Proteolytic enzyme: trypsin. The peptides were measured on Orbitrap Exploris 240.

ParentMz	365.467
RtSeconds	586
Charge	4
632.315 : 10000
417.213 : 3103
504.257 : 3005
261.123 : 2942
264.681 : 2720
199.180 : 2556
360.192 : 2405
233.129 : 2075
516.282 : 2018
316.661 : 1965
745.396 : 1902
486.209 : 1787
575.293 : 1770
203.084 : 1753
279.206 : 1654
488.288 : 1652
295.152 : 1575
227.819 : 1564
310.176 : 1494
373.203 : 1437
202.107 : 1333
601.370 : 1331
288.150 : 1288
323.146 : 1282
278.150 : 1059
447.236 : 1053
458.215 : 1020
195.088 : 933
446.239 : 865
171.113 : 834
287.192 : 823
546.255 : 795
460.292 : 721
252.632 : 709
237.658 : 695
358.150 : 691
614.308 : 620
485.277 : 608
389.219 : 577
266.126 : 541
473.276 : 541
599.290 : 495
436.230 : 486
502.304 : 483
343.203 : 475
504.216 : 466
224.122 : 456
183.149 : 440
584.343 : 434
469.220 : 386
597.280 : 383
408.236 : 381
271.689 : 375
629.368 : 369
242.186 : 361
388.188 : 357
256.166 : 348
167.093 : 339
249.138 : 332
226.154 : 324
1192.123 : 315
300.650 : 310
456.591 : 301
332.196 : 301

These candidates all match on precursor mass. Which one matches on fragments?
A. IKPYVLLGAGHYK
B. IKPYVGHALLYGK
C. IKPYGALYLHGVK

IKPYVLLGAGHYK (A). Per candidate, the matched b and y ions number 15 for A, 3 for B and 2 for C.

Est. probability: 99%
Explained peaks: 224.122 y3++ | 242.186 b2 | 249.138 y7+++ | 252.632 y4++ | 266.126 int(AGH) | 288.150 y5++ | 310.176 y2 | 316.661 y6++ | 323.146 int(GAGH) | 358.150 int(GHY) | 360.192 int(PYV) | 373.203 y7++ | 389.219 int(KPY) | 447.236 y3 | 473.276 int(PYVL) | 485.277 b4-NH3 | 488.288 int(KPYV) | 502.304 b4 | 504.257 y4 | 575.293 y5 | 584.343 b5-NH3 | 601.370 b5 | 632.315 y6 | 745.396 y7